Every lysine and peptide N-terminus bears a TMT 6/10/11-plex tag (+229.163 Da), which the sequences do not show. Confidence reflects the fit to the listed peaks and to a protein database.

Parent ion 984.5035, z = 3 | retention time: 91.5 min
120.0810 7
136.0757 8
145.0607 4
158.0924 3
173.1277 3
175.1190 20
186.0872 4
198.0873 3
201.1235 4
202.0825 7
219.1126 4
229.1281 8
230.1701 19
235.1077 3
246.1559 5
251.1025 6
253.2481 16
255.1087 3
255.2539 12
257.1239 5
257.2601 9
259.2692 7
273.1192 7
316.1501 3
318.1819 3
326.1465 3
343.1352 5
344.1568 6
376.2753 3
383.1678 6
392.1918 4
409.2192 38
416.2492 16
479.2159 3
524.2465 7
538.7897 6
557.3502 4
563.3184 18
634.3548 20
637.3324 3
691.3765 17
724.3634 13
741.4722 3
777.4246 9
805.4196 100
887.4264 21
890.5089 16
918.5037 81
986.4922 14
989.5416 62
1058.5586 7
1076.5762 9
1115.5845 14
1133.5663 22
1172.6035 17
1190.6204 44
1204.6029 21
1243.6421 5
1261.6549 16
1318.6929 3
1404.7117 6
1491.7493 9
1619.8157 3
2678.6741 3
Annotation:
- y1 +R, 175.1190
- y2 +A, 246.1559
- y3 +Y, 409.2192
- y4 +D, 524.2465
- y5 +L, 637.3324
- y6 +S, 724.3634
- y7 +Y, 887.4264
- y8 +V, 986.4922
- y9 +F, 1133.5663
- y10 +A, 1204.6029
- y12 +SL, 1404.7117
- y13 +S, 1491.7493
- y15 +GA, 1619.8157
- b1 +W, 416.2492
- b2 +F, 563.3184
- b3 +A, 634.3548
- b4 +G, 691.3765
- b5 +N, 805.4196
- b6 +L, 918.5037
- b7 +A, 989.5416
- b8 +S, 1076.5762
- b10 +GG, 1190.6204
- b11 +A, 1261.6549
- y1-NH3, 158.0924
- y2-NH3, 229.1281
- y3-NH3, 392.1918
- b8-H2O, 1058.5586
- b9-H2O, 1115.5845
- b10-H2O, 1172.6035
- b11-H2O, 1243.6421
- a5, 777.4246
- a6, 890.5089
- int(SG), 145.0607
- int(SL-CO), 173.1277
- int(GGA), 186.0872
- int(SL), 201.1235
- int(SGG), 202.0825
- int(FA), 219.1126
- int(YA), 235.1077
- int(YS), 251.1025
- int(GGAA), 257.1239
- int(ASGG), 273.1192
- int(SLD), 316.1501
- int(AFV), 318.1819
- int(YSLD), 479.2159
- Imm-F, 120.0810
- Imm-Y, 136.0757
- whole tag, 230.1701
Putative peptide: WFAGNLASGGAAGASSLAFVYSLDYAR
Est. probability: 0.99
Runners-up: none found
Modified residues: only the fixed ones | Molecular formula: C133[13C]4H200N33[15N]O39 | Error: +2.4 ppm | Matched intensity: 89% | Bond coverage: 23 of 26 | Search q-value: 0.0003 | Taxon: Pisum sativum | Observed mass: 2950.489 Da | Order taken from the database: G13-A14, S16-L17

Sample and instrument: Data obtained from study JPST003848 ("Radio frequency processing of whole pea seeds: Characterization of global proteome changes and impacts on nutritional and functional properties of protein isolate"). The sample analysed here came from Lathyrus oleraceus subsp. oleraceus. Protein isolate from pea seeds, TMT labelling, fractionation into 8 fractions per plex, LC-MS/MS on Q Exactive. Sample conditions: material: seed protein isolate. Proteins were subjected to digestion with trypsin. Recorded on Q Exactive.